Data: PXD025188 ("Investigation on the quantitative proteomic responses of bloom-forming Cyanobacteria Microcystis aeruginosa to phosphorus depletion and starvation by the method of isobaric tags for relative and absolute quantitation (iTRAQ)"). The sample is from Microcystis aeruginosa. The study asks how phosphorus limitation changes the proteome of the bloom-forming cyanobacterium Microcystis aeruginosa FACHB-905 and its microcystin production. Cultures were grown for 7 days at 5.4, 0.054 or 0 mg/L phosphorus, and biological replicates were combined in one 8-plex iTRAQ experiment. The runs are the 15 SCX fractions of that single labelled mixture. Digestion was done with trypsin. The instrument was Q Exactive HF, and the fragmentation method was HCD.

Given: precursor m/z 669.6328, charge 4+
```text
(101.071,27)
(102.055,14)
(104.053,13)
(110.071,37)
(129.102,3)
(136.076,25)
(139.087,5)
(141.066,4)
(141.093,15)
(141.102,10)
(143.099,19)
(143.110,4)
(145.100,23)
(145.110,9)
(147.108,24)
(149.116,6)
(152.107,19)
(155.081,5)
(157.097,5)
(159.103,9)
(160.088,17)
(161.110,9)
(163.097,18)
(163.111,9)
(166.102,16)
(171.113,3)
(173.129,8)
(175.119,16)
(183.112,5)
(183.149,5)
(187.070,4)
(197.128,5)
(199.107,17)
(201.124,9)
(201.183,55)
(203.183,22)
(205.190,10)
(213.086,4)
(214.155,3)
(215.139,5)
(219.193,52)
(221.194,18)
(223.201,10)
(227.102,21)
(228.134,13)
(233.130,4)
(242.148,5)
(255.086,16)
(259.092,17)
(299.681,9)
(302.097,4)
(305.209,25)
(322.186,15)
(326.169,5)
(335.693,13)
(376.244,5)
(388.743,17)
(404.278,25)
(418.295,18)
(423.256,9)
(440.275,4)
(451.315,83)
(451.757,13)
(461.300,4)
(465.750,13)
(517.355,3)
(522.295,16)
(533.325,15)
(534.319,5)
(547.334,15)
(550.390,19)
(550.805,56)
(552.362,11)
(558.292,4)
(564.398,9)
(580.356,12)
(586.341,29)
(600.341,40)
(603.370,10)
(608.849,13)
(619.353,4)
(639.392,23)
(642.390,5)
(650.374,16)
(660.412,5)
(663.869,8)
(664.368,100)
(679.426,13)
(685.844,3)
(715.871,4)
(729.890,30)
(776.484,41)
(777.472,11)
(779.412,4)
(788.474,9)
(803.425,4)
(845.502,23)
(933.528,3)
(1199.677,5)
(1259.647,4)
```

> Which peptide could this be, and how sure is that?
[+304.2054]-VEHPYLGVQMVQLTPEVK[+304.2054]
Confidence in the match: 0.99
Close rivals: -

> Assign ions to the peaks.
451.315 → y1
550.390 → y2
679.426 → y3
776.484 → y4
388.743 → y4^2+
404.278 → b1
533.325 → b2
335.693 → b3^2+
465.750 → b5^2+
522.295 → b6^2+
550.805 → b7^2+
1199.677 → b8
600.341 → b8^2+
664.368 → b9^2+
729.890 → b10^2+
779.412 → b11^2+
642.390 → a3
326.169 → PEV internal
101.071 → Imm-Q
102.055 → Imm-E
104.053 → Imm-M
110.071 → Imm-H
136.076 → Imm-Y
305.209 → intact tag

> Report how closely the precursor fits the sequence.
The expected m/z is 669.6317, making the error +1.6 ppm.

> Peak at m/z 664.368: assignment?
m/z 664.368, ion b9^2+, the first 9 residues (VEHPYLGVQ), charge 2+.